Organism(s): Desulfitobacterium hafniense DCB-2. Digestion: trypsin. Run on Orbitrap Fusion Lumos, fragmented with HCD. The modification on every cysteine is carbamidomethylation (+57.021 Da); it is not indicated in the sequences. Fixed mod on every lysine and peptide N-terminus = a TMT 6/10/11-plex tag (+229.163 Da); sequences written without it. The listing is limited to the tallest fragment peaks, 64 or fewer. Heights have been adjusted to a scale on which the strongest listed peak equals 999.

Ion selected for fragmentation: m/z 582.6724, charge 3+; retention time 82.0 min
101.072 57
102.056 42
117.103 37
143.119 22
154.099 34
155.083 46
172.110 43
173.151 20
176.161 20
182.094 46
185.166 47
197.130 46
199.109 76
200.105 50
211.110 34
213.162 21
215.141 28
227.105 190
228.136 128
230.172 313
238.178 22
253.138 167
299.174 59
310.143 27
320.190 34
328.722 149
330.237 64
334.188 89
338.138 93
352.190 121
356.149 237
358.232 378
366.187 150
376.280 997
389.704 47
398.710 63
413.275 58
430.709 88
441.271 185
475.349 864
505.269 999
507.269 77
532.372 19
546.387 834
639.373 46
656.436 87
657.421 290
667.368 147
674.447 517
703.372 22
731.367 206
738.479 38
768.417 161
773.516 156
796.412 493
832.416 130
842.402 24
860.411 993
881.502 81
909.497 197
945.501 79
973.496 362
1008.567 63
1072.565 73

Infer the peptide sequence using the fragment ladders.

Taking the precursor at m/z 582.6724 with its charge of 3+, we get a neutral mass of 1744.995 Da.

The y-ion series, read from the C-terminus, with a start of 19.018 (water plus a proton):
y1 376.280: +357.262 = K(+229.16)
y2 475.349: +99.069 = V
y3 546.387: +71.038 = A
y4 674.447: +128.060 = Q
y5 773.516: +99.069 = V
Delta mass, final y ion to intact peptide (MH+): 972.49 = a gap, left open

b series, reading in from the N-terminus, initial value a proton (1.007):
b1 358.232: +357.225 = Q with the terminal +229.16
b2 505.269: +147.037 = M(+15.99)
b4 731.367: +226.098 = a gap that may be E + P (this step gives no order)
b5 860.411: +129.044 = E
b6 973.496: +113.085 = L/I
b7 1072.565: +99.069 = V

Reading, N- to C-terminus: QM(ox)<gap 226.098>ELVQAVK (unresolved stretches are given as masses). Any L could be I.

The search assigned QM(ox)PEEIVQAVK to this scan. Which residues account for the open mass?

PE accounts for the 226.098 gap (calc. 226.095).
Whole peptide: calculated 1744.980 Da, measured 1744.995.

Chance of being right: 0.99
Assigned peaks: Imm-Q = 101.072, Imm-E = 102.056, internal QA-CO = 172.110, internal IV-CO = 185.166, internal PE-CO = 199.109, internal QA = 200.105, internal IV = 213.162, internal PE = 227.105, internal VQ = 228.136, tag ion = 230.172, y2^2 = 238.178, internal VQA = 299.174, a1 = 330.237, internal PEE-H2O = 338.138, internal PEE = 356.149, b1 = 358.232, y1 = 376.280, b2-CH4SO = 441.271, y2 = 475.349, b2 = 505.269, y3 = 546.387, y4-H2O = 656.436, y4-NH3 = 657.421, b4-CH4SO = 667.368, y4 = 674.447, a4 = 703.372, b4 = 731.367, y5 = 773.516, b5-CH4SO = 796.412, a5 = 832.416, b5-H2O = 842.402, b5 = 860.411, b6-CH4SO = 909.497, a6 = 945.501, b6 = 973.496, b7-CH4SO = 1008.567, b7 = 1072.565